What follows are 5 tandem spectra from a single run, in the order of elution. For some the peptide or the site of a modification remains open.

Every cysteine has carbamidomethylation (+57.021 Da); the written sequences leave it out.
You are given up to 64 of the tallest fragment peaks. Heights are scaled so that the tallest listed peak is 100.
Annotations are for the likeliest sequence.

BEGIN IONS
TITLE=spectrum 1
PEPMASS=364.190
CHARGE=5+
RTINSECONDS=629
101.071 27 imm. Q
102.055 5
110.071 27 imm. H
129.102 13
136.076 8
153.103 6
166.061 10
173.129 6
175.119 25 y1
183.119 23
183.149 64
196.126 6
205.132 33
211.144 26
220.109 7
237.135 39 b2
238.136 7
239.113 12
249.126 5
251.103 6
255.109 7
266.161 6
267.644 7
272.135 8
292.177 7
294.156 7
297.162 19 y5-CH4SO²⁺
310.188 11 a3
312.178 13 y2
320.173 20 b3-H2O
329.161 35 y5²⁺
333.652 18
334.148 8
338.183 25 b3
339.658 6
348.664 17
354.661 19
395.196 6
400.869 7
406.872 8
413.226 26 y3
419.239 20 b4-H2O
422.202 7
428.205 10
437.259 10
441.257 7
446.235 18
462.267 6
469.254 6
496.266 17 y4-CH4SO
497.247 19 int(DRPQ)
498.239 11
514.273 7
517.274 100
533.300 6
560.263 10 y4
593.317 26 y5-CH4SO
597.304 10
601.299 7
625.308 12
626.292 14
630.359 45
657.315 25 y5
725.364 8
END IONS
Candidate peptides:
1. VHTVVDRPQQPM[Oxidation]THR (0.99)
Molecular formula: C76H125N27O23S | Monoisotopic mass: 1815.9162 Da | Explained intensity: 37% | Protein: BAG family molecular chaperone regulator 3 (BAG3, O95817) | Residues whose order the peaks leave open: V1-H2, V4-Q10

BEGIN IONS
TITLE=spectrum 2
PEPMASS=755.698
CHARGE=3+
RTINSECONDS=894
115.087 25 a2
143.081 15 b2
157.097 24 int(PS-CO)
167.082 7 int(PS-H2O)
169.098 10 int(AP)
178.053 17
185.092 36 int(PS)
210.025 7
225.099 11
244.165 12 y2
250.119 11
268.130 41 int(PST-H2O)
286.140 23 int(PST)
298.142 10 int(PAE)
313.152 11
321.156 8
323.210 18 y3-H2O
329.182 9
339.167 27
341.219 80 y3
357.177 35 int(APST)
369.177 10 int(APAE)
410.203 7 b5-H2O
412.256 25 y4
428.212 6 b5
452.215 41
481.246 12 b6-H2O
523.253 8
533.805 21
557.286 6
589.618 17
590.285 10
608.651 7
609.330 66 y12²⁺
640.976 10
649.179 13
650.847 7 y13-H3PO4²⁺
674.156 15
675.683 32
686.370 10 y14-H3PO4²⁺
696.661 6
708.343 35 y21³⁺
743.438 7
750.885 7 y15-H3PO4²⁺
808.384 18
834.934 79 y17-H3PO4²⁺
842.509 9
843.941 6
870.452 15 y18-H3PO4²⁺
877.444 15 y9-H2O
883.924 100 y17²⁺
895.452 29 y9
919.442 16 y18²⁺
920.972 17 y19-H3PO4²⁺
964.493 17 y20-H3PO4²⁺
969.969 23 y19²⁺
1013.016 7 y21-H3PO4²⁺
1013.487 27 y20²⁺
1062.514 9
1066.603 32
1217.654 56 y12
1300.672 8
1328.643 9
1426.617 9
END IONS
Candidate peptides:
1. AAPSTAPAEAT[Phospho]PPKPGEAEAPPK (0.99)
Molecular formula: C96H154N25O36P | Monoisotopic mass: 2264.0726 Da | Explained intensity: 70% | Protein: BAG family molecular chaperone regulator 3 (BAG3, O95817) | Residues whose order the peaks leave open: P7-T11, P12-K14, P15-E19, P22-K23

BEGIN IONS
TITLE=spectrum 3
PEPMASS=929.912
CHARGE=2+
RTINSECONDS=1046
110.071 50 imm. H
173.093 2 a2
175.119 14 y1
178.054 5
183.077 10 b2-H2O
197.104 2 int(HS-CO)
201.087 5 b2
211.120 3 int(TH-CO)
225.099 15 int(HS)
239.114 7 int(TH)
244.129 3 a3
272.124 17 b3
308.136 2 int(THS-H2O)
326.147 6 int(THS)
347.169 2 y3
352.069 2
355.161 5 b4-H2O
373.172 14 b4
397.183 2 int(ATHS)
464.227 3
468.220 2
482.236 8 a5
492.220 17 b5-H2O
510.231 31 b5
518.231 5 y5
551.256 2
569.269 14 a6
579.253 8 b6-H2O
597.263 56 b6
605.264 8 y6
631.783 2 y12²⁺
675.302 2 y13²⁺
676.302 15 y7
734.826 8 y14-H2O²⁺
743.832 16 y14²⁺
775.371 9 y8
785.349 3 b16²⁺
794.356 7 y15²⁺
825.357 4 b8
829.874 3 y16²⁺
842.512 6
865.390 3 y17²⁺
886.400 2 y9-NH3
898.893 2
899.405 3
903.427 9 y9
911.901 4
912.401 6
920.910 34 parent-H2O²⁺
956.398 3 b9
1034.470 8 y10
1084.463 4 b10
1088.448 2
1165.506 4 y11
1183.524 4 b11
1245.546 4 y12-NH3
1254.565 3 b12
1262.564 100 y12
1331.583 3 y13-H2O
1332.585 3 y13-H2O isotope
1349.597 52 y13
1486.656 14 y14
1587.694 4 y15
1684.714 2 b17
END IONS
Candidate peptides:
1. [Acetyl]-SAATHSPMMQVASGNGDR (0.99)
Molecular formula: C73H119N25O28S2 | Monoisotopic mass: 1857.8098 Da | Explained intensity: 95% | Protein: BAG family molecular chaperone regulator 3 (BAG3, O95817) | Residues whose order the peaks leave open: G14-N15

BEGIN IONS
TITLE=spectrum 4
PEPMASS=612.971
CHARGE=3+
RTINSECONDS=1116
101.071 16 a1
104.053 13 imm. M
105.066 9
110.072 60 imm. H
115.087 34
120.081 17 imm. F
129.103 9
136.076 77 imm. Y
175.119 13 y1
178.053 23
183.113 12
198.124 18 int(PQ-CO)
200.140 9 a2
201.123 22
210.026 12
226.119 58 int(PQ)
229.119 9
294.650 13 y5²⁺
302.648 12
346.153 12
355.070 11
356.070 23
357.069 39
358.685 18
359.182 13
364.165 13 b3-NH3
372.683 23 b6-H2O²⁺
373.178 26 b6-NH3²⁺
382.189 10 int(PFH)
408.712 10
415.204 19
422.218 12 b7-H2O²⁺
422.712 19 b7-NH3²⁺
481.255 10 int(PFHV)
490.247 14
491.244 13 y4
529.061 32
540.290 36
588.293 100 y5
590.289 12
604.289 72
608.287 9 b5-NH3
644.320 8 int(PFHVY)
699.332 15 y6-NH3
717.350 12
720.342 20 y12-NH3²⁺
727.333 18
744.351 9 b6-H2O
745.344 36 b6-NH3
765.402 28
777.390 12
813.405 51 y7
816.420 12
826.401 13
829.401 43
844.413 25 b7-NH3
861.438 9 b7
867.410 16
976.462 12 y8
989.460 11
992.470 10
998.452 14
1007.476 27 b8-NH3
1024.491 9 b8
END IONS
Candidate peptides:
1. QVH[Oxidation]PFHVYPQPGMQR (0.80)
2. QVHP[Oxidation]FHVYPQPGMQR (0.05)
Positional isomers that this scan does not fully resolve.
Protein: BAG family molecular chaperone regulator 3 (BAG3, O95817)

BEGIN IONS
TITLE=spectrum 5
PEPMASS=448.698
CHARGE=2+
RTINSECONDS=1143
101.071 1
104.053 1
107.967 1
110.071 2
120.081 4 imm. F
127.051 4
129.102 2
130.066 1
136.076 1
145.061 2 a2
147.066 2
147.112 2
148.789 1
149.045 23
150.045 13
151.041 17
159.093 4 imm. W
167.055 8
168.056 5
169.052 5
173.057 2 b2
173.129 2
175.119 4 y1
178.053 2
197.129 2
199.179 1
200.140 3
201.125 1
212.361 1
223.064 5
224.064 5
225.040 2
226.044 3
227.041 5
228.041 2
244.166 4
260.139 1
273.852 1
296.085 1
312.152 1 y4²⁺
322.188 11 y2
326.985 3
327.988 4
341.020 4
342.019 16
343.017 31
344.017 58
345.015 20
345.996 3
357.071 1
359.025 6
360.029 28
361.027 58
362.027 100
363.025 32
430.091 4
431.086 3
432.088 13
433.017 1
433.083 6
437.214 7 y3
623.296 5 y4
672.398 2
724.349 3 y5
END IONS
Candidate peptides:
1. GDTWDFR (0.90)
Molecular formula: C40H53N11O13 | Monoisotopic mass: 895.3824 Da | Explained intensity: 8% | Protein: BLOC-2 complex member HPS6 (HPS6, Q86YV9) | Residues whose order the peaks leave open: G1-D2

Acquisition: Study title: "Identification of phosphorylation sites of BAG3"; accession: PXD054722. The sample comes from Homo sapiens. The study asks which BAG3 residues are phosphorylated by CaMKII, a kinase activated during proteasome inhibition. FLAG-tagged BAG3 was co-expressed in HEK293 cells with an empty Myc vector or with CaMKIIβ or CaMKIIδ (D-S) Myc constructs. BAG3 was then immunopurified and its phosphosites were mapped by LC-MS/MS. Sample details: strain: HEK293; material: cells; genotype: BAG3-FLAG + CaMKIIβ(D-S)-Myc overexpression; extract: anti-FLAG immunoprecipitate, BAG3 gel band, trypsin digest. The enzyme used for digestion was trypsin. Tandem mass spectra were obtained on Q Exactive by means of HCD fragmentation.